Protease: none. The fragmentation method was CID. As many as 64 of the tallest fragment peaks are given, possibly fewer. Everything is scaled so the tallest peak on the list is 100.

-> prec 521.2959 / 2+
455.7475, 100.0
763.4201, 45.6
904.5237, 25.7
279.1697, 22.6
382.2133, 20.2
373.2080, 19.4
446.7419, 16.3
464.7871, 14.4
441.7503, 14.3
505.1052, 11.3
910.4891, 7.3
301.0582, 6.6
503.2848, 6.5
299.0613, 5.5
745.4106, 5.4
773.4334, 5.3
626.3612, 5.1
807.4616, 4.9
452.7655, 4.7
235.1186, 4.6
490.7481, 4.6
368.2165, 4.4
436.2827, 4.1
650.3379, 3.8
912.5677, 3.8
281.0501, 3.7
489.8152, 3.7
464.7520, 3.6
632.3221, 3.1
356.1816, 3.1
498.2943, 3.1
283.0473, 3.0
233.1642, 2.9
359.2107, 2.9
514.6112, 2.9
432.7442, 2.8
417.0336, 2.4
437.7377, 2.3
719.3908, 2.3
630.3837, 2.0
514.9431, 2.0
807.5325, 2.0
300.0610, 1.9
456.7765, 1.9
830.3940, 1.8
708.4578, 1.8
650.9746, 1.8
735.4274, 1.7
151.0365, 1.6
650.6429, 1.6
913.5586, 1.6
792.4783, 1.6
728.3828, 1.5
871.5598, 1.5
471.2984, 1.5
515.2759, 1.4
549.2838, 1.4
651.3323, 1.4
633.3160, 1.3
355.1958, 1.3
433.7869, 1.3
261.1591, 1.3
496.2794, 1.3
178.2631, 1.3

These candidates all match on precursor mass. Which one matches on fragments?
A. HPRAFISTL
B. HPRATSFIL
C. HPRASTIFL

Pick C, HPRASTIFL. The b and y ions that match come to 6 for A, 7 for B and 10 for C.

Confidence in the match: confident, 99%
Ion assignments: b2 (235.1186), y2-18 (261.1591), y2 (279.1697), b3-18 (373.2080), b7^2 (382.2133), b8-18^2 (446.7419), y8^2 (452.7655), b8^2 (455.7475), b5 (549.2838), internal PRASTI (626.3612), b6-18 (632.3221), b6 (650.3379), a7 (735.4274), b7-18 (745.4106), b7 (763.4201), y8 (904.5237), b8 (910.4891)